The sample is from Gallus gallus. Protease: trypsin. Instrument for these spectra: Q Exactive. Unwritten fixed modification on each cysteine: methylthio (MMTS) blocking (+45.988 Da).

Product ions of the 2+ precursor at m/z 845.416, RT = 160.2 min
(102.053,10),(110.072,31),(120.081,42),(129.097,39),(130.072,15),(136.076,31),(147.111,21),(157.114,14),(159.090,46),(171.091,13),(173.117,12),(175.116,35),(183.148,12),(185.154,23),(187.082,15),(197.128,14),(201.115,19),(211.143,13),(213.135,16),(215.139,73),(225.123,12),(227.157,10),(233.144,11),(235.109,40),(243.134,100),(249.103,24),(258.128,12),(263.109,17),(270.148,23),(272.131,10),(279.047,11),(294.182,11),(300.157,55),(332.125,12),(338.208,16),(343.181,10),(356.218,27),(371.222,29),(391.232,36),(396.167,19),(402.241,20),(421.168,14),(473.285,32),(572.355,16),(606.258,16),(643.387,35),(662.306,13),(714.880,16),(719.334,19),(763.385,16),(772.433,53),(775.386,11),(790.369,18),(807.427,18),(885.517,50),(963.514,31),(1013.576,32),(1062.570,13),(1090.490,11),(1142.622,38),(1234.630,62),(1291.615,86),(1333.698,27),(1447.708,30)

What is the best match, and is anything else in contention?
LEGVCEQLEAVAGGLR
Reliability: 99%

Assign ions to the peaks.
175.116 is y1; 215.139 is a2; 225.123 is b2-H2O; 243.134 is b2; 279.047 is int(CE); 300.157 is b3; 402.241 is y4; 473.285 is y5; 572.355 is y6; 643.387 is y7; 772.433 is y8; 885.517 is y9; 1013.576 is y10; 1142.622 is y11; 1291.615 is y12; 1447.708 is y14
Another precursor seems to contribute: EILVGDVGVTVTDPFK/2 at m/z 844.96, with 294.182 is y2; 356.218 is b3; 391.232 is y3; 807.427 is y7; 963.514 is y9; 1234.630 is y12; 1333.698 is y13